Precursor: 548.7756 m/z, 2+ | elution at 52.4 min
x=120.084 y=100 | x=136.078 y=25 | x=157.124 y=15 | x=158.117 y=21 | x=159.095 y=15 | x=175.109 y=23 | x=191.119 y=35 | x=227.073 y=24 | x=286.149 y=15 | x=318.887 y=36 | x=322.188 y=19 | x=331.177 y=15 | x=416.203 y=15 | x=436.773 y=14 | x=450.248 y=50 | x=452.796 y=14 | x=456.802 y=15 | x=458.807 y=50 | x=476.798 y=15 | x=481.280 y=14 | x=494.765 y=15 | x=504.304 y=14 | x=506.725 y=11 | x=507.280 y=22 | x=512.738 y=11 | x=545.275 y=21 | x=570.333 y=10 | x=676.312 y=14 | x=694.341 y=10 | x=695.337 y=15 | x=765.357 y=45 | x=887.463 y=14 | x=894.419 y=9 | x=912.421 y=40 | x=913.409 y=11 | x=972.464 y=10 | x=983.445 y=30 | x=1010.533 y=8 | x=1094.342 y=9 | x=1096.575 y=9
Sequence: LAFAEDQFR [99%]
Modifications: none | Calculated mass: 1095.5349 Da | Error: +1.6 ppm | Explained intensity: 24% | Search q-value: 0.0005 | Protein: Predicted thioesterase (Cgl2451, Q8NMW3) | Location: 46-54 | Observed mass: 1095.537 Da
Explained peaks:
x=120.084 y=100 (?) | x=136.078 y=25 (?) | x=157.124 y=15 (?) | x=158.117 y=21 (?) | x=159.095 y=15 (?) | x=175.109 y=23 (?) | x=191.119 y=35 (?) | x=227.073 y=24 (?) | x=286.149 y=15 (?) | x=318.887 y=36 (?) | x=322.188 y=19 (y2) | x=331.177 y=15 (?) | x=416.203 y=15 (?) | x=436.773 y=14 (?) | x=450.248 y=50 (y3) | x=452.796 y=14 (?) | x=456.802 y=15 (?) | x=458.807 y=50 (?) | x=476.798 y=15 (?) | x=481.280 y=14 (?) | x=494.765 y=15 (?) | x=504.304 y=14 (?) | x=506.725 y=11 (?) | x=507.280 y=22 (?) | x=512.738 y=11 (?) | x=545.275 y=21 (?) | x=570.333 y=10 (?) | x=676.312 y=14 (y5-H2O) | x=694.341 y=10 (?) | x=695.337 y=15 (?) | x=765.357 y=45 (y6) | x=887.463 y=14 (?) | x=894.419 y=9 (y7-H2O) | x=912.421 y=40 (y7) | x=913.409 y=11 (?) | x=972.464 y=10 (?) | x=983.445 y=30 (y8) | x=1010.533 y=8 (?) | x=1094.342 y=9 (?) | x=1096.575 y=9 (?)

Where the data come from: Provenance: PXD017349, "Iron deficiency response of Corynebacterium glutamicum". Taxon: Corynebacterium glutamicum ATCC 13032. The sample: strain: ATCC 13032; genotype: wild type; material: cells; medium: glucose minimal medium; time: late exponential phase; treatment: regular iron; dose: 36 µM iron. Proteolytic enzyme: trypsin. Data were collected on TripleTOF 6600.